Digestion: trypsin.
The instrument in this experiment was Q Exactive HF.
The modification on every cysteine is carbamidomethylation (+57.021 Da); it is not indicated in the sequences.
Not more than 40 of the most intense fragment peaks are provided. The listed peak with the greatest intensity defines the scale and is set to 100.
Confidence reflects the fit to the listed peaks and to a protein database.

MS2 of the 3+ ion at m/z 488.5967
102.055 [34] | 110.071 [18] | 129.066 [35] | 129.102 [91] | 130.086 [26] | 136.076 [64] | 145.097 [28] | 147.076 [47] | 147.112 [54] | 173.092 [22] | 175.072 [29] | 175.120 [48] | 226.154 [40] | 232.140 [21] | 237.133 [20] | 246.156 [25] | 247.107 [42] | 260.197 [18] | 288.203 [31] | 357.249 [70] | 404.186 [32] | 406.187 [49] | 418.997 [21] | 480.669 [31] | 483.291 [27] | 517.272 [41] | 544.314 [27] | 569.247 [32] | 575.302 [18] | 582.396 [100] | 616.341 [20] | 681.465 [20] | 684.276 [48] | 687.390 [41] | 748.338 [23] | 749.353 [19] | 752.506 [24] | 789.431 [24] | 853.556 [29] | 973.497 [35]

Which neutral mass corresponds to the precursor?
Evaluating 3 × (m/z − 1.00728) gives 1462.768 Da.

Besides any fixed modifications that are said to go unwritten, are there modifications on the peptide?
Yes. Mods: oxidation on M6.

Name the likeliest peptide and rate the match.
SSTTSM[Oxidation]TAVPKPLK
Assignment confidence: 99%
Other contenders: none

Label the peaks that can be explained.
[(129.102, "y(1)-H2O"), (130.086, "y(1)-NH3"), (147.076, "a(2)"), (147.112, "y(1)"), (175.072, "b(2)"), (260.197, "y(2)"), (357.249, "y(3)"), (544.314, "y(10)++"), (582.396, "y(5)"), (681.465, "y(6)"), (752.506, "y(7)"), (853.556, "y(8)")]

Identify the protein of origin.
26S proteasome non-ATPase regulatory subunit 2 (A0A7M7G7S1), residues 55 to 68.

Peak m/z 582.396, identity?
Identity of m/z 582.396: y(5) - the last 5 residues (PKPLK), charge 1+.

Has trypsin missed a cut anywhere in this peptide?
Missed sites: 0.

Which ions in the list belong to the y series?
y1, y2, y3, y5, y6, y7, y8 and y10.